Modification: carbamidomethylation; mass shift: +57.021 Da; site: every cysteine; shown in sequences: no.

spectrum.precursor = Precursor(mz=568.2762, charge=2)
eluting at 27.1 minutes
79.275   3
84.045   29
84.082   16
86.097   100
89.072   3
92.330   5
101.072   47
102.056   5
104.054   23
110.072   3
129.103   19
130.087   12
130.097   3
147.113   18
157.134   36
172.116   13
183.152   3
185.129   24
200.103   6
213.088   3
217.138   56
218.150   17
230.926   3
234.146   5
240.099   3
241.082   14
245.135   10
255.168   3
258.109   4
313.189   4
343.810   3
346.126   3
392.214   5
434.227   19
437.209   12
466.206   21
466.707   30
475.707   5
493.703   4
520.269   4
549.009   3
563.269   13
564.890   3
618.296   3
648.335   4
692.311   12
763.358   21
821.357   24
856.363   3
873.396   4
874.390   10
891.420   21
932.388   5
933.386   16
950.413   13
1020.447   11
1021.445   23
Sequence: MLQDQQGTSK, probability 0.99
Modified residues: none
Formula: C45H78N14O18S
Calculated mass: 1134.5339 Da
Intensity explained: 53%
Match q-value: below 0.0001
Source protein: Patatin-like phospholipase domain-containing protein 7 (Pnpla7, A2AJ88)
Residues: 1235-1244
Precursor neutral mass: 1134.538 Da
Marked peaks:
  147.113 y1 +K
  234.146 y2 +S
  392.214 y4 +GT
  520.269 y5 +Q
  648.335 y6 +Q
  763.358 y7 +D
  891.420 y8 +Q
  245.135 b2 +ML
  129.103 y1-H2O
  130.087 y1-NH3
  873.396 y8-H2O
  874.390 y8-NH3
  437.209 y8-H2O^2
  217.138 a2
  84.045 Q-NH3 immonium
  84.082 K-NH3 immonium
  86.097 L/I immonium
  101.072 Q immonium
  104.054 M immonium
Likely also present: LAQEEESEAK [z=2] - b2 185.129, y2 218.150, b3 313.189, y4 434.227, y5 563.269, y6 692.311, y7 821.357, y9 1020.447

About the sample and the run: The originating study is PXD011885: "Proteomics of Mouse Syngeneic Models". The material is from Mus musculus. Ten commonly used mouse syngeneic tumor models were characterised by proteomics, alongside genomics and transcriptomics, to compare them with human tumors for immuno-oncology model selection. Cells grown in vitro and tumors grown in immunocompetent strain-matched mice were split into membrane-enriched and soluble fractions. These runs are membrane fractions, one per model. The sample: strain: A20; tumor type: B cell lymphoma; extract: membrane-enriched fraction. Digested with trypsin. Fragmentation by HCD; spectra measured on Q Exactive.